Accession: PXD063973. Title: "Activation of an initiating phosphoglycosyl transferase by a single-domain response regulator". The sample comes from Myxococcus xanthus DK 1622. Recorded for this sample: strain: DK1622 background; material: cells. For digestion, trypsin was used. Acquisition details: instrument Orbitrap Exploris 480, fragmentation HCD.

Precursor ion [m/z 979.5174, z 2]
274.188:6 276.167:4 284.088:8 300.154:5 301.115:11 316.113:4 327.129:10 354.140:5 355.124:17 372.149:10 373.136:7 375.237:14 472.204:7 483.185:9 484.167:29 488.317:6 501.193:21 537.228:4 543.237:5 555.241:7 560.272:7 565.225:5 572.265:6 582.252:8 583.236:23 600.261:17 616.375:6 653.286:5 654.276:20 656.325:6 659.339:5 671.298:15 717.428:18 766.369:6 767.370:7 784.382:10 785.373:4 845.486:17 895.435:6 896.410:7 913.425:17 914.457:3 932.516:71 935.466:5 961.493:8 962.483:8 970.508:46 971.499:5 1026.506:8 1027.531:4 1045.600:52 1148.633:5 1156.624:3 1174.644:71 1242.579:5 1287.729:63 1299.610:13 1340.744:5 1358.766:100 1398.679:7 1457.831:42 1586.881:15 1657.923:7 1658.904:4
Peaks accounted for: 274.188 = y2, 284.088 = b3-NH3, 300.154 = int(AEV), 301.115 = b3, 316.113 = int(DAE), 354.140 = b4-H2O, 355.124 = b4-NH3, 372.149 = b4, 373.136 = int(GDAE), 375.237 = y3, 483.185 = b5-H2O, 484.167 = b5-NH3, 488.317 = y4, 501.193 = b5, 572.265 = a6, 582.252 = b6-H2O, 583.236 = b6-NH3, 600.261 = b6, 616.375 = y5, 653.286 = b7-H2O, 654.276 = b7-NH3, 671.298 = b7, 717.428 = y6, 766.369 = b8-H2O, 767.370 = b8-NH3, 784.382 = b8, 845.486 = y7, 896.410 = b9-NH3, 913.425 = b9, 932.516 = y8, 970.508 = precursor-H2O(2+), 1026.506 = b10, 1045.600 = y9, 1156.624 = y10-H2O, 1174.644 = y10, 1287.729 = y11, 1340.744 = y12-H2O, 1358.766 = y12, 1457.831 = y13, 1586.881 = y14, 1657.923 = y15
Putative peptide: QGDAEVALEISQTQLTVR
Est. probability: 0.99
Modified residues: none
Chemical formula: C82H140N24O31
Calculated mass: 1957.0116 Da
Error: +4.4 ppm
Intensity explained: 86%
From protein: histidine kinase (MXAN_4432, Q1D420)
Protein positions: 248-265
Species: Myxococcus xanthus
Stretches of unproven order: Q1-D3, V17-R18
Looks chimeric with: DPSFLVGGVTQNYAGNYR, charge 2, m/z 979.47; its peaks: 560.272 = b5, 659.339 = b6, 1242.579 = y11, 1299.610 = y12, 1398.679 = y13